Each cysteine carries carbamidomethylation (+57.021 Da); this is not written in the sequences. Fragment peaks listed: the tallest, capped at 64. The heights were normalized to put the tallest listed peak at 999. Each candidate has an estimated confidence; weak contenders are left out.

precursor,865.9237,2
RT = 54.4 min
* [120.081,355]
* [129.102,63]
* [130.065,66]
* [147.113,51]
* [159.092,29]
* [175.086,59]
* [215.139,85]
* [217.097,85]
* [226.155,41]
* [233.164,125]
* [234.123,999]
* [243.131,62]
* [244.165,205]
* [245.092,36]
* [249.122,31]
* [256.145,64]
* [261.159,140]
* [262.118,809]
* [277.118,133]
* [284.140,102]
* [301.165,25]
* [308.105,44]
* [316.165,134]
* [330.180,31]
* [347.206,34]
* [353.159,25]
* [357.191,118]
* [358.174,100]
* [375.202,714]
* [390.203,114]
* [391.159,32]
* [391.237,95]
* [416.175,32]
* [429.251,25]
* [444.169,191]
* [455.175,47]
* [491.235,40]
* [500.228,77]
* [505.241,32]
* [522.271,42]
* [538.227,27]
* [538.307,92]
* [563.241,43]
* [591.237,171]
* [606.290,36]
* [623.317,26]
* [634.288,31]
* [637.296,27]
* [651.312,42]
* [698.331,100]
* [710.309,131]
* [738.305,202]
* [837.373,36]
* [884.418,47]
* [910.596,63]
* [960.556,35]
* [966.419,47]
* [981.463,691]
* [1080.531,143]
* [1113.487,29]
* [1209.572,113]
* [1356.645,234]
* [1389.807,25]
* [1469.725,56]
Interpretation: NFIFEVPWCFFPK
Match probability: 0.99
Modifications: only the fixed ones | Formula: C88H115N17O18S | Backbone bonds with an ion: 11 of 12 | Protein: Trefoil factor 2 (TFF2, Q03403) | Residues: 110-122 | Organism: Homo sapiens | Observed mass: 1729.833 Da
Peaks accounted for:
- 147.113: y1
- 244.165: y2
- 391.237: y3
- 538.307: y4
- 698.331: y5
- 884.418: y6
- 981.463: y7
- 491.235: y7++
- 1080.531: y8
- 1209.572: y9
- 1356.645: y10
- 1469.725: y11
- 262.118: b2
- 375.202: b3
- 522.271: b4
- 651.312: b5
- 129.102: y1-H2O
- 226.155: y2-H2O
- 245.092: b2-NH3
- 357.191: b3-H2O
- 358.174: b3-NH3
- 505.241: b4-NH3
- 634.288: b5-NH3
- 234.123: a2
- 347.206: a3
- 623.317: a5
- 233.164: int FI-CO
- 249.122: int FE-CO
- 256.145: int PW-CO
- 261.159: int FI
- 277.118: int FE
- 284.140: int PW
- 308.105: int CF
- 390.203: int IFE
- 444.169: int PWC
- 455.175: int CFF
- 591.237: int PWCF
- 738.305: int PWCFF
- 120.081: imm F
- 159.092: imm W

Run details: Source organism: Homo sapiens. The sample: material: urine; clinical group: healthy; extract: protein fraction (ultrafiltration retentate, digested); fraction: fraction 6; method: LC-MS/MS, Q Exactive. The peptide ions were fragmented by HCD.